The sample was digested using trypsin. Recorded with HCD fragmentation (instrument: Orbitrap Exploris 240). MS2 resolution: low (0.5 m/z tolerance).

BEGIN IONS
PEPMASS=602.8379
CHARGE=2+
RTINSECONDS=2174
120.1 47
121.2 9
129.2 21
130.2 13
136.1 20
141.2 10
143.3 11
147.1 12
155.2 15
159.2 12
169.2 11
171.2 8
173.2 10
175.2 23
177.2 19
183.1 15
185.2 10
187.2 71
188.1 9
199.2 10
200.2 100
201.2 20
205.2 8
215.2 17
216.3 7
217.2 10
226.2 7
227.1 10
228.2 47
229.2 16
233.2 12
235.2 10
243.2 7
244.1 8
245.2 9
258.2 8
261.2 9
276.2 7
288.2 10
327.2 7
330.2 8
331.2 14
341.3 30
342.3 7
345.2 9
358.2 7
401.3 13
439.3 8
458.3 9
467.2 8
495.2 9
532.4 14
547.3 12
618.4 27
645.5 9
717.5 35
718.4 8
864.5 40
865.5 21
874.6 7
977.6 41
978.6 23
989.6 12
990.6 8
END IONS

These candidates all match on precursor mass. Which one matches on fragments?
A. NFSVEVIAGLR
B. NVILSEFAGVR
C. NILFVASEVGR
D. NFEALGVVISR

NILFVASEVGR, option C.

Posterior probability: 0.99
Ions assigned: Imm-F at 120.1, y1 at 175.2, a2 at 200.2, y2-NH3 at 215.2, b2 at 228.2, y3 at 331.2, b3 at 341.3, y5 at 547.3, y6 at 618.4, y7 at 717.5, y7 isotope at 718.4, y8 at 864.5, y8 isotope at 865.5, b8 at 874.6, y9 at 977.6, y9 isotope at 978.6